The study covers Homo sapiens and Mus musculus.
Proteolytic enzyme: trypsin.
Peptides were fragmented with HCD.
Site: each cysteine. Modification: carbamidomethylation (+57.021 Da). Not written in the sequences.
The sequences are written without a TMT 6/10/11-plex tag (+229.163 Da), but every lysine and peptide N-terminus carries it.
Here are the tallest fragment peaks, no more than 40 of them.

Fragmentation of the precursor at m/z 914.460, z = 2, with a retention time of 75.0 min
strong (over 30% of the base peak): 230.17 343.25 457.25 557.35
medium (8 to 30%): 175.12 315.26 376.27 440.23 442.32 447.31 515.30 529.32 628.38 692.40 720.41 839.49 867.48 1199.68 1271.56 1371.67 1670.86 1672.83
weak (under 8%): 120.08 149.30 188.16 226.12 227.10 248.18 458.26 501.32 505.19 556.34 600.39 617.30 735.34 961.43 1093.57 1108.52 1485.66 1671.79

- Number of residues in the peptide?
  It has 13 residues.

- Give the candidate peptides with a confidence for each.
  LVDYFPEYDGPQR (confident)

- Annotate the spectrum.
    175.12 y1 +R
  457.25 y4 +GPQ
  735.34 y6 +YD
  961.43 y8 +PE
  1108.52 y9 +F
  1271.56 y10 +Y
  1485.66 y12 +VD
  343.25 b1 +L
  442.32 b2 +V
  557.35 b3 +D
  720.41 b4 +Y
  867.48 b5 +F
  1093.57 b7 +PE
  1371.67 b9 +YD
  440.23 y4-NH3
  315.26 a1
  839.49 a5
  226.12 int. PQ
  227.10 int. PE
  505.19 int. PEYD
  120.08 Imm-F
  230.17 whole tag

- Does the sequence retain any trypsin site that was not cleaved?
  The peptide contains none.

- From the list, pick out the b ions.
  b1, b2, b3, b4, b5, b7 and b9.

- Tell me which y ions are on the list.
  y1, y4, y6, y8, y9, y10 and y12.